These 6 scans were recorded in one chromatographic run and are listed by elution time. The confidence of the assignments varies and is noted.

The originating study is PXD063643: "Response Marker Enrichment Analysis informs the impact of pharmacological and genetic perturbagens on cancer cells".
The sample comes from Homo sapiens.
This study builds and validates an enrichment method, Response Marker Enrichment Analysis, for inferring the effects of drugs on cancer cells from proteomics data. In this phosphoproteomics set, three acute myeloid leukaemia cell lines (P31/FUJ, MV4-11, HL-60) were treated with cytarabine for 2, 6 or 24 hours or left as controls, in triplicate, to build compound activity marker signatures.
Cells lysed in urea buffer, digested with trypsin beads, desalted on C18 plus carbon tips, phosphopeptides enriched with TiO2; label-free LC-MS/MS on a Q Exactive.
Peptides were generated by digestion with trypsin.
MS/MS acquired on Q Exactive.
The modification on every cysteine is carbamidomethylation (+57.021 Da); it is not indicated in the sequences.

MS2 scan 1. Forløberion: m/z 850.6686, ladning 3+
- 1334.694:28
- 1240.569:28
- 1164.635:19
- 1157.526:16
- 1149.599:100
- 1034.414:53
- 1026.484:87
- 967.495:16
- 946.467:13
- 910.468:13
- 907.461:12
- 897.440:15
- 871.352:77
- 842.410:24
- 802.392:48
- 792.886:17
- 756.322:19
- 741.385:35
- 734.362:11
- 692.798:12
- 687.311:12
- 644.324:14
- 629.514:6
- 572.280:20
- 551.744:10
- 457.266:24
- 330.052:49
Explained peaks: 572.280 = y5 | 687.311 = y6 | 756.322 = y7-H3PO4 | 871.352 = y8-H3PO4 | 897.440 = b9 | 1026.484 = b10 | 1034.414 = y9-H3PO4 | 1157.526 = b11 | 1240.569 = b12-H2O
Proposed peptide: GSQVTHSSLEMTCYDS(+79.97)DDANPR (probable, 90%)
Protein: Neuron navigator 1 (NAV1, Q8NEY1)

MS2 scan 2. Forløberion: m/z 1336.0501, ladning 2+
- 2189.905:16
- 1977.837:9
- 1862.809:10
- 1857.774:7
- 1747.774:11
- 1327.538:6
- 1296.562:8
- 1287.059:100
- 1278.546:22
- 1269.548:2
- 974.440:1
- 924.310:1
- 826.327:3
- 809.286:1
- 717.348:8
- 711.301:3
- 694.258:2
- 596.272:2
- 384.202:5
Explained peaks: 384.202 = b4-H3PO4 | 596.272 = b6-H3PO4 | 694.258 = b6 | 711.301 = b7-H3PO4 | 717.348 = y6 | 809.286 = b7 | 826.327 = b8-H3PO4 | 924.310 = b8 | 974.440 = y9 | 1287.059 = p-H3PO4++ | 1327.538 = p-NH3++ | 1747.774 = y16 | 1862.809 = y17 | 1977.837 = y18 | 2189.905 = y20
Proposed peptide: RSAS(+79.97)PDDDLGSSNWEAADLGNEER (favoured, 80%); RS(+79.97)ASPDDDLGSSNWEAADLGNEER (outside chance, 5%)
The fragments leave the site open.
Protein: Small acidic protein (SMAP, O00193)

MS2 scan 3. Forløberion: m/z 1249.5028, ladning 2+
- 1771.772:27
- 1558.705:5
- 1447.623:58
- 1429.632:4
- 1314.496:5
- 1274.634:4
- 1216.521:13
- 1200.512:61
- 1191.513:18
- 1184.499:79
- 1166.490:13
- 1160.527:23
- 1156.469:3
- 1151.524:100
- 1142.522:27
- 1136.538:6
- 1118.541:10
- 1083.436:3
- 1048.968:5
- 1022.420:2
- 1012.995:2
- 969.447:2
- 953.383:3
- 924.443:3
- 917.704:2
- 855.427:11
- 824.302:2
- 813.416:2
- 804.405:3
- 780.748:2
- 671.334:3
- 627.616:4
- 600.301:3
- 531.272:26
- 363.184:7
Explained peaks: 363.184 = y3 | 531.272 = y5 | 600.301 = y6-H3PO4 | 671.334 = y7-H3PO4 | 824.302 = b7-H2O | 855.427 = y9-H3PO4 | 953.383 = y9 | 1022.420 = y10-H3PO4 | 1048.968 = y18-H3PO4++ | 1166.490 = b9-H2O | 1184.499 = b9 | 1200.512 = p-H3PO4++ | 1216.521 = y12-H3PO4 | 1314.496 = y12 | 1447.623 = b12-H3PO4 | 1558.705 = y14-H3PO4
Proposed peptide: SSEFEDFWRPPS(+79.97)PSAS(+79.97)PASEK (probable, 85%)
Protein: Zinc finger protein Gfi-1 (GFI1, Q99684)

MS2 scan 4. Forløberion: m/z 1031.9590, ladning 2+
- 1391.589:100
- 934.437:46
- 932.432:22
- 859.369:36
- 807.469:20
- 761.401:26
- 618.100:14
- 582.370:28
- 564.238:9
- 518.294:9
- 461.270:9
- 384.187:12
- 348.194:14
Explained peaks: 348.194 = b3 | 461.270 = b4 | 518.294 = y4 | 932.432 = y8 | 1391.589 = y13-H3PO4
Proposed peptide: VTFLIGDSMS(+79.97)PDSDTELR (favoured, 70%); VTFLIGDS(+79.97)MSPDSDTELR (outside chance, 15%)
The fragments leave the site open.
Protein: Folliculin-interacting protein 1 (FNIP1, Q8TF40)

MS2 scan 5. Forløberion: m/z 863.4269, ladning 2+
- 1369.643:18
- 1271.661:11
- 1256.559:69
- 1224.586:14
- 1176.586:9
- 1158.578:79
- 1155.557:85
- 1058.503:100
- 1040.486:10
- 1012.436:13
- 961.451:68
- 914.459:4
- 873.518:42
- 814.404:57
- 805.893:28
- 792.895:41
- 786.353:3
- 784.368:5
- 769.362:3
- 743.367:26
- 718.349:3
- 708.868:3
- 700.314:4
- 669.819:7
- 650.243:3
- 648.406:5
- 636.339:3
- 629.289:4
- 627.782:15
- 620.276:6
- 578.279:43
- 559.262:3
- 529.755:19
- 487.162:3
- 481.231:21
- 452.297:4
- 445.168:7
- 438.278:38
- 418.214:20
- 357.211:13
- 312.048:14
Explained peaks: 357.211 = b4 | 620.276 = y11-NH3++ | 636.339 = y12-H3PO4++ | 700.314 = y7-H3PO4 | 914.459 = y9-H3PO4 | 1012.436 = y9 | 1158.578 = y11-H3PO4 | 1256.559 = y11 | 1271.661 = y12-H3PO4 | 1369.643 = y12
Proposed peptide: SLGVLPFTLNSGS(+79.97)PEK (uncertain, 50%); SLGVLPFT(+79.97)LNSGSPEK (outside chance, 20%); SLGVLPFTLNS(+79.97)GSPEK (outside chance, 20%)
The fragments leave the site open.
Protein: Condensin-2 complex subunit D3 (NCAPD3, P42695)

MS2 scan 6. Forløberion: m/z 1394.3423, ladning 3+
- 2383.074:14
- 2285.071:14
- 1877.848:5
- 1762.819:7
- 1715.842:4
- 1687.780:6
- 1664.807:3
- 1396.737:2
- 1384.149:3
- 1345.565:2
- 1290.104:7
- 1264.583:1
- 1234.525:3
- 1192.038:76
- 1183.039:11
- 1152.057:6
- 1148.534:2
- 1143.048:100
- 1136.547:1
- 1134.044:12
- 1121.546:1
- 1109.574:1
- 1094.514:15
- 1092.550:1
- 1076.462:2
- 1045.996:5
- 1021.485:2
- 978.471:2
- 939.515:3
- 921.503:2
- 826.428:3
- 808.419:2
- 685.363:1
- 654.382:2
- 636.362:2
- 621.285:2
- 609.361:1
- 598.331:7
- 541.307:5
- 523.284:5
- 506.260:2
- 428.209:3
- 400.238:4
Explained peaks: 400.238 = y3 | 428.209 = b4 | 506.260 = int PPPVD | 523.284 = b5-H2O | 541.307 = b5 | 598.331 = y5 | 621.285 = int PPPVDD | 636.362 = b6-H2O | 654.382 = b6 | 685.363 = y6 | 808.419 = b8-H2O | 826.428 = b8 | 921.503 = b9-H2O | 939.515 = b9 | 978.471 = y9-H3PO4 | 1045.996 = y19-H3PO4++ | 1076.462 = y9 | 1094.514 = y20-H3PO4++ | 1109.574 = b11-H2O | 1136.547 = y11-H3PO4 | 1143.048 = y21-H3PO4++ | 1183.039 = y21-H2O++ | 1192.038 = y21++ | 1234.525 = y11 | 1264.583 = y12-H3PO4 | 1290.104 = y23++ | 1345.565 = y12-NH3 | 1384.149 = y25++ | 1396.737 = b14-H2O | 1664.807 = y15-H3PO4 | 1762.819 = y15 | 1877.848 = y16 | 2285.071 = y21-H3PO4 | 2383.074 = y21
Proposed peptide: EALNIIGDISTSTVSTPVPPPVDDTWLQSAS(+79.97)SHSPTPQR (uncertain, 40%); EALNIIGDISTSTVSTPVPPPVDDTWLQSASS(+79.97)HSPTPQR (uncertain, 40%)
The fragments leave the site open.
Protein: Dynamin-2 (DNM2, P50570)